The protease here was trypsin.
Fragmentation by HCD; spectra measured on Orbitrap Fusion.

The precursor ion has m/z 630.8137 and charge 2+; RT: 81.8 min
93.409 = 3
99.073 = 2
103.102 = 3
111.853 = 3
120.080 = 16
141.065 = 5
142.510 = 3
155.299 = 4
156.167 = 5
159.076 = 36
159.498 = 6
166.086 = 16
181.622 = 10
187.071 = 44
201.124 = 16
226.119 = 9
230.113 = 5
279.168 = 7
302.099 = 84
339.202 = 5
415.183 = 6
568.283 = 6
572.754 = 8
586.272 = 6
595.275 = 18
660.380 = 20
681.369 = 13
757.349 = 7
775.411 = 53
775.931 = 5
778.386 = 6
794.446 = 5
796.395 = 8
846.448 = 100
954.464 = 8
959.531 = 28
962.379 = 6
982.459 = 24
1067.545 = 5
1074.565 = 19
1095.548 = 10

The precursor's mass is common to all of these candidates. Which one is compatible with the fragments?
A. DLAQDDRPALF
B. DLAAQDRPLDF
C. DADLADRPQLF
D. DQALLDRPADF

C, that is, DADLADRPQLF. Ion types: b and y; matched: 4 for A, 2 for B, 13 for C and 2 for D.

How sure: almost certain, 99%
Identified fragments: 166.09 (y1); 279.17 (y2); 660.38 (y5); 775.41 (y6); 846.45 (y7); 959.53 (y8); 1074.57 (y9); 187.07 (b2); 302.10 (b3); 415.18 (b4); 757.35 (b7); 982.46 (b9); 1095.55 (b10); 159.08 (a2); 954.46 (a9); 1067.55 (a10); 226.12 (int(PQ)); 339.20 (int(PQL)); 120.08 (imm. F)